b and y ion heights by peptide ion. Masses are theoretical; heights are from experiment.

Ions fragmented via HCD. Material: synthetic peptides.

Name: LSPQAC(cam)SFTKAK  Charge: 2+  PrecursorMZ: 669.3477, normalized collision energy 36
147.1128 170 [y1+]; 201.1234 140 [b2+]; 218.1499 270 [y2+];
346.2449 140 [y3+]; 447.2926 160 [y4+]; 520.7633 70 [y9++];
560.7764 70 [b10++]; 569.2897 999 [y10++]; 594.3610 90 [y5+];
612.8057 110 [y11++]; 681.3930 230 [y6+]; 841.4236 380 [y7+];
912.4608 959 [y8+]; 992.4506 10 [b9+]; 1040.5193 300 [y9+];
1137.5721 230 [y10+]

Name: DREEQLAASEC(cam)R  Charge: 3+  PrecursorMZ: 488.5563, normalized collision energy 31
175.1190 40 [y1+]; 265.6139 20 [b4++]; 272.1353 20 [b2+];
276.1158 40 [y4++]; 311.6343 40 [y5++]; 329.6432 140 [b5++];
335.1496 200 [y2+]; 386.1852 70 [b6++]; 401.1779 20 [b3+];
421.7038 30 [b7++]; 464.1922 130 [y3+]; 530.2205 190 [b4+];
551.2242 539 [y4+]; 622.2614 999 [y5+]; 658.2791 879 [b5+];
693.2985 559 [y6+]; 771.3632 410 [b6+]; 806.3825 70 [y7+];
842.4003 130 [b7+]; 913.4374 30 [b8+]

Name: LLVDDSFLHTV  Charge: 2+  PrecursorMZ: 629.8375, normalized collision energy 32
110.0706 110 [immonium H]; 219.1339 50 [y2+]; 227.1754 999 [b2+];
326.2438 40 [b3+]; 352.1923 30 [y6++]; 356.1928 470 [y3+];
441.2708 20 [b4+]; 469.2769 100 [y4+]; 516.7535 10 [y9++];
573.2955 10 [y10++]; 616.3453 60 [y5+]; 703.3774 150 [y6+];
790.3981 10 [b7+]; 818.4043 200 [y7+]; 933.4312 619 [y8+];
1032.4996 849 [y9+]; 1145.5837 90 [y10+]

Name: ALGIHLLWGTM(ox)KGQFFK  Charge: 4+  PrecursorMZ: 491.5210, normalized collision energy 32
147.1128 509 [y1+]; 185.1284 470 [b2+]; 242.1499 70 [b3+];
294.1812 300 [y2+]; 377.7159 60 [y6++]; 441.2496 130 [y3+];
451.2336 140 [y7++]; 491.2637 879 [y12+++]; 492.2929 999 [b5+];
501.7575 60 [y8++]; 530.2682 200 [y9++]; 536.9500 779 [y13+++];
569.3082 60 [y4+]; 574.6447 50 [y14+++]; 593.6519 599 [y15+++];
605.3770 100 [b6+]; 623.3079 400 [y10++]; 626.3297 480 [y5+];
631.3466 300 [y16+++]; 679.8499 360 [y11++]; 718.4610 40 [b7+];
736.3920 340 [y12++]; 754.4246 240 [y6+]; 804.9214 190 [y13++];
901.4600 60 [y7+]; 1059.5292 110 [y9+]; 1245.6085 40 [y10+]

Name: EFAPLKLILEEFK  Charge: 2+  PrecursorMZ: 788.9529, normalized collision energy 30
147.1128 227 [y1+]; 277.1183 500 [b2+]; 294.1812 522 [y2+];
348.1554 114 [b3+]; 423.2238 159 [y3+]; 510.3104 114 [y8++];
552.2664 136 [y4+]; 615.3788 999 [y10++]; 650.8974 500 [y11++];
665.3505 204 [y5+]; 724.4316 136 [y12++]; 778.4345 227 [y6+];
799.4713 91 [b7+]; 891.5186 409 [y7+]; 912.5553 91 [b8+];
1019.6136 295 [y8+]; 1132.6976 159 [y9+]; 1154.6820 91 [b10+];
1229.7504 704 [y10+]; 1283.7246 159 [b11+]; 1300.7875 114 [y11+];
1430.7930 45 [b12+]

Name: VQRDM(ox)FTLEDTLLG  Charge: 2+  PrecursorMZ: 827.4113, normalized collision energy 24
189.1234 110 [y2+]; 228.1343 30 [b2+]; 302.2074 40 [y3+];
384.2354 20 [b3+]; 403.2551 10 [y4+]; 499.2623 10 [b4+];
504.2526 20 [b8++]; 568.7739 110 [b9++]; 626.2874 180 [b10++];
646.2977 30 [b5+]; 647.3246 10 [y6+]; 676.8112 999 [b11++];
733.3532 430 [b12++]; 789.8953 250 [b13++]; 793.3661 50 [b6+];
894.4138 70 [b7+]; 1007.4979 130 [b8+]; 1136.5405 110 [b9+];
1251.5674 70 [b10+]; 1352.6151 130 [b11+]; 1426.6882 10 [y12+];
1465.6991 130 [b12+]

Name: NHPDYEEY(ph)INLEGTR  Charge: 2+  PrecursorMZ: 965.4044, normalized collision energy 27
175.1190 20 [y1+]; 252.1091 999 [b2+]; 333.1881 90 [y3+];
349.1619 20 [b3+]; 462.2307 40 [y4+]; 464.1888 80 [b4+];
575.3148 30 [y5+]; 627.2521 40 [b5+]; 689.3577 60 [y6+];
756.2947 40 [b6+]; 802.4418 40 [y7+]; 839.8535 440 [y13++];
885.3373 20 [b7+]; 908.3829 130 [y14++]; 1045.4714 60 [y8+];
1128.3669 10 [b8+]; 1174.5140 70 [y9+]; 1241.4510 20 [b9+];
1303.5566 30 [y10+]; 1355.4940 10 [b10+]; 1466.6199 80 [y11+];
1468.5780 20 [b11+]; 1581.6469 40 [y12+]; 1597.6206 20 [b12+];
1678.6996 400 [y13+]

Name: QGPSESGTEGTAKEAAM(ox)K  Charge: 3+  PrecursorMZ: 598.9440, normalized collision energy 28
147.1128 34 [y1+]; 186.0873 69 [b2+]; 294.1482 17 [y2+];
436.2224 34 [y4+]; 461.7368 86 [y9++]; 526.2581 52 [y10++];
565.2650 34 [y5+]; 576.7819 52 [y11++]; 605.2926 293 [y12++];
648.8087 999 [y13++]; 693.3600 34 [y6+]; 713.3300 276 [y14++];
756.8459 172 [y15++]; 764.3971 34 [y7+]; 805.3723 293 [y16++];
824.8596 34 [b17++]; 833.8831 121 [y17++]; 922.4662 34 [y9+]

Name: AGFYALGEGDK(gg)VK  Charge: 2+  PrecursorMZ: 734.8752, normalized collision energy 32
147.1128 40 [y1+]; 246.1812 20 [y2+]; 276.1343 260 [b3+];
439.1976 150 [b4+]; 480.2614 30 [y8++]; 488.3191 110 [y3+];
510.2347 170 [b5+]; 515.7800 10 [y9++]; 597.3117 30 [y10++];
603.3461 40 [y4+]; 623.3188 30 [b6+]; 660.3675 230 [y5+];
789.4101 150 [y6+]; 846.4316 999 [y7+]; 959.5156 589 [y8+];
1030.5527 470 [y9+]; 1193.6161 130 [y10+]

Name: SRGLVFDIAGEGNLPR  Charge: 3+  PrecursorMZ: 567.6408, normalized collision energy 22
272.1717 200 [y2+]; 343.1850 30 [y6++]; 371.6957 80 [y7++];
385.2558 50 [y3+]; 388.2085 180 [b7++]; 407.2143 220 [y8++];
444.7505 360 [b8++]; 463.7563 50 [y9++]; 480.2691 230 [b9++];
499.2987 70 [y4+]; 508.7798 80 [b10++]; 513.3143 90 [b5+];
556.3202 410 [y5+]; 573.3011 60 [b11++]; 601.8118 30 [b12++];
658.8333 40 [b13++]; 660.3828 50 [b6+]; 685.3628 160 [y6+];
715.3754 130 [b14++]; 742.3842 999 [y7+]; 775.4097 589 [b7+];
813.4213 450 [y8+]; 888.4938 350 [b8+]; 959.5309 150 [b9+];
1016.5524 50 [b10+]

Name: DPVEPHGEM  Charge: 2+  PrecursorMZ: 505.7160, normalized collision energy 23
150.0583 170 [y1+]; 213.0870 509 [b2+]; 312.1554 440 [b3+];
399.6762 260 [y7++]; 431.1905 470 [b8++]; 441.1980 460 [b4+];
448.2025 859 [y8++]; 473.1813 130 [y4+]; 570.2341 949 [y5+];
675.3097 120 [b6+]; 699.2767 999 [y6+]; 798.3451 929 [y7+];
861.3737 180 [b8+]